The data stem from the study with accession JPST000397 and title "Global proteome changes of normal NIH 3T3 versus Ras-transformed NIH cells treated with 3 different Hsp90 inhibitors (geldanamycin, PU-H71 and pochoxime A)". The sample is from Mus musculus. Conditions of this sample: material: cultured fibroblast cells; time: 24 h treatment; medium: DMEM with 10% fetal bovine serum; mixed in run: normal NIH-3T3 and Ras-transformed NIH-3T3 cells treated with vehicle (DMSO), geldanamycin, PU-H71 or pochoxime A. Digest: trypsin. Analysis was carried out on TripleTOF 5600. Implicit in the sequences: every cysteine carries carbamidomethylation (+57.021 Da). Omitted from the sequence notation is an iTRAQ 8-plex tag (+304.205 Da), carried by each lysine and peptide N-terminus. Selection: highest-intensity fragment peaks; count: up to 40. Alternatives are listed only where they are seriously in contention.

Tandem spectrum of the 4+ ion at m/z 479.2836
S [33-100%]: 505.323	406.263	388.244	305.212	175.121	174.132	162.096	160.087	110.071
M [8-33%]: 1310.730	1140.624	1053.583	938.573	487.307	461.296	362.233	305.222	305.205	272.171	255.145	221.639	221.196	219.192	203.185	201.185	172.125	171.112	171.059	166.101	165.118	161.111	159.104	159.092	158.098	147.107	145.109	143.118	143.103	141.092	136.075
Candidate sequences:
1. TVVGLSDAYKPR, 0.99
Modified residues: only the fixed ones | Calculated mass: 1913.1196 Da | Precursor mass error: -7.4 ppm | Matched intensity: 30% | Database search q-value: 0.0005 | Protein match: Coiled-coil domain-containing protein 93 (Ccdc93, Q7TQK5) | Precursor neutral mass: 1913.105 Da | Order not fixed by the main ion series: G4-L5, A8-K10
Assignments:
136.075	Y immonium
175.121	y1
255.145	y2-NH3
272.171	y2
305.212	cleaved tag
406.263	b1
505.323	b2
938.573	y5
1053.583	y6
1140.624	y7
1310.730	y9